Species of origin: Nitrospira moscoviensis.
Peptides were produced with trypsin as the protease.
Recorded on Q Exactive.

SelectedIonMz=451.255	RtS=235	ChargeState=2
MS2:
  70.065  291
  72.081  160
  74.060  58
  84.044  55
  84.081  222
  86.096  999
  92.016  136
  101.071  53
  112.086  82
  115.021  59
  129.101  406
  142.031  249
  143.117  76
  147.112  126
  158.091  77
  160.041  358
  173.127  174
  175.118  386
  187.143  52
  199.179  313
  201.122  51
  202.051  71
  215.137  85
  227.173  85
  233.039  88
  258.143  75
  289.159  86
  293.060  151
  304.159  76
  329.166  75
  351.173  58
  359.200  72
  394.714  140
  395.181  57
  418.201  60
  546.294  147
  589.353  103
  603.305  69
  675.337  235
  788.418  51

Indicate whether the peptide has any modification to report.
No, nothing to report.

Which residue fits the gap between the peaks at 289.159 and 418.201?
Difference 129.042, in line with glutamate (E) (residue mass 129.043).

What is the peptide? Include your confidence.
LLEKENR
Certainty: almost certain
Alternatives: n/a

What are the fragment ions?
84.044	immonium E-H2O
84.081	immonium K-NH3
86.096	immonium L/I
112.086	immonium R-NH3
158.091	y1-NH3
175.118	y1
199.179	a2
227.173	b2
258.143	internal-EK
289.159	y2
329.166	y5-H2O++
394.714	y6++
418.201	y3
546.294	y4
675.337	y5
788.418	y6

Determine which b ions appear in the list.
b2.

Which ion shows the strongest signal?
m/z 86.096 = immonium L/I; the immonium ion of leucine or isoleucine.